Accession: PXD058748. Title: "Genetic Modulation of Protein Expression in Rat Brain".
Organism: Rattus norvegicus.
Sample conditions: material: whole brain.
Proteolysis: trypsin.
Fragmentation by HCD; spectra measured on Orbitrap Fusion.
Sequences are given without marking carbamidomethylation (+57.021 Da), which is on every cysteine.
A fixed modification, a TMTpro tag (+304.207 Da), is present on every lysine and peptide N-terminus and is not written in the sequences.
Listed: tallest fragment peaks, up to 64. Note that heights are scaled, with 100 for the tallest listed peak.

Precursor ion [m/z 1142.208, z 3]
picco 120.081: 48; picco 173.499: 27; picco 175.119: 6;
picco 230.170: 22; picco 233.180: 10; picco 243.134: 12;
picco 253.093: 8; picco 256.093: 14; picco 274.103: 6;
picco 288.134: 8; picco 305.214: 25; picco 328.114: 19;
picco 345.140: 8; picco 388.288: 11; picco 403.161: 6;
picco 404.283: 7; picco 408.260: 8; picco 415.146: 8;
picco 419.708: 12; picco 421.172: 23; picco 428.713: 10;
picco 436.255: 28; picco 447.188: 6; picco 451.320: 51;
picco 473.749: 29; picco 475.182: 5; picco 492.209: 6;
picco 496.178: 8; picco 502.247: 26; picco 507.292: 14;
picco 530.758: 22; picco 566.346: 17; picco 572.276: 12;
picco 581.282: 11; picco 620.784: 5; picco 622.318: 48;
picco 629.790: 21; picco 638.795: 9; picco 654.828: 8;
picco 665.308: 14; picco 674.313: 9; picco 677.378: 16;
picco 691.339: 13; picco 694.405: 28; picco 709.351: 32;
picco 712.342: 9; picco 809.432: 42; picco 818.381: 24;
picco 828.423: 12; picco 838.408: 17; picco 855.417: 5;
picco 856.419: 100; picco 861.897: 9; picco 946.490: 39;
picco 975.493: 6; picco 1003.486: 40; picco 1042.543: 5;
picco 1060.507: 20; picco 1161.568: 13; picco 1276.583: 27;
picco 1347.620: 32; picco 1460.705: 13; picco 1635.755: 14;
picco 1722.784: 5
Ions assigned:
m/z 451.320: y1
m/z 566.346: y2
m/z 694.405: y3
m/z 809.432: y4
m/z 946.490: y5
m/z 473.749: y5^2
m/z 654.828: y8^2
m/z 712.342: y9^2
m/z 1635.755: y11
m/z 818.381: y11^2
m/z 1722.784: y12
m/z 861.897: y12^2
m/z 436.255: b1
m/z 507.292: b2
m/z 622.318: b3
m/z 709.351: b4
m/z 856.419: b5
m/z 1003.486: b6
m/z 1060.507: b7
m/z 1276.583: b9
m/z 1347.620: b10
m/z 1460.705: b11
m/z 677.378: y3-NH3
m/z 691.339: b4-H2O
m/z 838.408: b5-H2O
m/z 408.260: a1
m/z 828.423: a5
m/z 975.493: a6
m/z 243.134: internal LE
m/z 253.093: internal HD
m/z 256.093: internal ADS-H2O
m/z 274.103: internal ADS
m/z 328.114: internal PDD
m/z 345.140: internal GTDA
m/z 415.146: internal SPDD
m/z 421.172: internal ADSF
m/z 475.182: internal PDDF
m/z 496.178: internal HDQD
m/z 120.081: F immonium
m/z 305.214: cleaved tag
Top hit: MADSFFGTDAILESPDDFSQHDQDK
Match probability: 99%
Competing matches: none
Mods: only the fixed ones | Chemical formula: C137[13C]14H224N32[15N]4O52S | Theoretical neutral mass: 3423.6062 Da | Species: Rattus norvegicus | Precursor neutral mass: 3423.602 Da